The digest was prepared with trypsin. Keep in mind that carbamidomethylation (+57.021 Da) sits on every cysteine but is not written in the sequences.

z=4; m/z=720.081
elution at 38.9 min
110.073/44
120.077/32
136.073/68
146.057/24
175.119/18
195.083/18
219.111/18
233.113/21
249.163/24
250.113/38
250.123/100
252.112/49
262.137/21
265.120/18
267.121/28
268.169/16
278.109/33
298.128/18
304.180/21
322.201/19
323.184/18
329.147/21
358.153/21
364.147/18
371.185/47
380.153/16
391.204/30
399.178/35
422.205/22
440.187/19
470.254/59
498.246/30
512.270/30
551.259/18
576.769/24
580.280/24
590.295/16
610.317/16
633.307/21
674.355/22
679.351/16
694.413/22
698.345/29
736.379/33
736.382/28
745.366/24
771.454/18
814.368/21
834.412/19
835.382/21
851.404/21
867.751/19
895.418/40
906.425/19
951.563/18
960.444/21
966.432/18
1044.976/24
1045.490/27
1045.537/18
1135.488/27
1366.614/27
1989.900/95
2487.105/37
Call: NYIFGGHVAEYMETLADDDEERFR (probable, 90%)
Modified residues: none; Chemical formula: C126H181N33O43S; Explained intensity: 33%; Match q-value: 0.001; Order not shown by the fragments: N1-Y2, F4-H7, V8-E13, T14-D17, E20-F23
Fragment annotation: [(110.073, "H immonium"), (136.073, "Y immonium"), (175.119, "y1"), (250.123, "a2"), (252.112, "internal GGH"), (278.109, "b2"), (304.180, "y2-H2O"), (391.204, "b3"), (399.178, "internal FGGH"), (736.379, "y5"), (851.404, "y6"), (966.432, "y7"), (1044.976, "y17^2"), (1135.488, "y9-NH3"), (1366.614, "y11"), (2487.105, "y21")]